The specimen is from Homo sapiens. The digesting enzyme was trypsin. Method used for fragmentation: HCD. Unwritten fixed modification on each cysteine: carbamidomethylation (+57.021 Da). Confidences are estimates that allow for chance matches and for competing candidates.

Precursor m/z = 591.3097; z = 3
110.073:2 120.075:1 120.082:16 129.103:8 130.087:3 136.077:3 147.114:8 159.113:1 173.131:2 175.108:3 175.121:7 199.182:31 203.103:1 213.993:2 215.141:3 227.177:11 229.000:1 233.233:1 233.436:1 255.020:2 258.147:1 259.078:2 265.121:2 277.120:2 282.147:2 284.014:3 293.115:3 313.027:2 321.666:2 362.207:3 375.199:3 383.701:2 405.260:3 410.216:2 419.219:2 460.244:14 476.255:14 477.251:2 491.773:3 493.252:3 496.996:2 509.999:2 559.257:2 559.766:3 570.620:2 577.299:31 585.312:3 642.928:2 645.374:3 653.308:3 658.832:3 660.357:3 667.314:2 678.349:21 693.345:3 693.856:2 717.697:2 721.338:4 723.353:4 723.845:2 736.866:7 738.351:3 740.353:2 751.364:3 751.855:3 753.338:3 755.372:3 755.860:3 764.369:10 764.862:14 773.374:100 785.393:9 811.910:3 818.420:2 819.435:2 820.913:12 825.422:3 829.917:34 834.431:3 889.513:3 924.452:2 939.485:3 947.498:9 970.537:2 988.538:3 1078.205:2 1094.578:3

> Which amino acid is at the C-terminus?
Arginine, symbol R.

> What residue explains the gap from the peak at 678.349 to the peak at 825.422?
The separation is 147.073, consistent with phenylalanine (F) at residue mass 147.068.

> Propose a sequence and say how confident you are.
ILTERGYNFTTTAER
Estimated probability: 99%

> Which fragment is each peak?
120.08 (imm F); 136.08 (imm Y); 175.11 (int(TT-CO)); 175.12 (y1); 199.18 (a2); 203.10 (int(TT)); 215.14 (int(LT)); 227.18 (b2); 375.20 (y3); 476.26 (y4); 577.30 (y5); 585.31 (parent-H2O^3); 678.35 (y6); 764.37 (y13-H2O^2); 764.86 (y13-NH3^2); 773.37 (y13^2); 820.91 (y14-H2O^2); 825.42 (y7); 829.92 (y14^2); 947.50 (b8); 1094.58 (b9)

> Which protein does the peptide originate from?
Beta-actin-like protein 2 (ACTBL2, Q562R1), residues 193 to 207.